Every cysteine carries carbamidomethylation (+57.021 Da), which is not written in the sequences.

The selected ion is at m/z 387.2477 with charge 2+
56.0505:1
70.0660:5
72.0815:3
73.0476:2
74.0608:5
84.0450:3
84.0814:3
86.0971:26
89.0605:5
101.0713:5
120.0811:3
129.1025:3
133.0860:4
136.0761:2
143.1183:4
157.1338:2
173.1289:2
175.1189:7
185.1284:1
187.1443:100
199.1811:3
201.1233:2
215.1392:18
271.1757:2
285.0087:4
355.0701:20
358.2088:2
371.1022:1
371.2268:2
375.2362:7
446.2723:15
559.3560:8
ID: TLLASLR
Conf.: firm
Close rivals: -
PTMs: none
Molecular formula: C34H64N10O10
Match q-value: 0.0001
Organism: Helicobacter pylori
Neutral mass: 772.481 Da
Residues whose order the peaks leave open: T1-L2, S5-L6
Peak labels:
175.1189 → y1
375.2362 → y3
446.2723 → y4
559.3560 → y5
215.1392 → b2
271.1757 → y2-NH3
358.2088 → y3-NH3
74.0608 → a1
187.1443 → a2
157.1338 → internal LA-CO
173.1289 → internal SL-CO
185.1284 → internal LA
201.1233 → internal SL
86.0971 → imm. L/I

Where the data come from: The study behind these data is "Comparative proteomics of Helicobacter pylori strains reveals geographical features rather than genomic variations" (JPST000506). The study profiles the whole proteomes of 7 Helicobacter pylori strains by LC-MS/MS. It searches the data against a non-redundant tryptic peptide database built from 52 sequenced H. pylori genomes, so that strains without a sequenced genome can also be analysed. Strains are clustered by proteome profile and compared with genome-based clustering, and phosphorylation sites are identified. Digestion enzyme: trypsin.